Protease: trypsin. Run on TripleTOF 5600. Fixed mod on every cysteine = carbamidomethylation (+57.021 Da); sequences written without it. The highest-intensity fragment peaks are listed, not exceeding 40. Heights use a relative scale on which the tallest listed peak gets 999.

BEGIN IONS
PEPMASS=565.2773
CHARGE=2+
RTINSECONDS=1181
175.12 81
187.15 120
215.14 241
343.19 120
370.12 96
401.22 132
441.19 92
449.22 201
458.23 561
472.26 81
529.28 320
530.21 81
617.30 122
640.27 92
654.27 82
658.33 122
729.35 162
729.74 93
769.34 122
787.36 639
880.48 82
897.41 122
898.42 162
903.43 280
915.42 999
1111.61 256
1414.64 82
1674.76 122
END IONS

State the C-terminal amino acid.
Arginine, i.e. R.

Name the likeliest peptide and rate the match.
1. TLQEEAGPER (prob. 0.99)

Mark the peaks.
915.42 is y8, 787.36 is y7, 458.23 is y4, 215.14 is b2, 729.35 is b7, 401.22 is y3, 769.34 is y7-H2O, 897.41 is y8-H2O, 343.19 is b3, 175.12 is y1

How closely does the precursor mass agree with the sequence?
The deviation from the calculated m/z of 565.2778 is -0.9 ppm.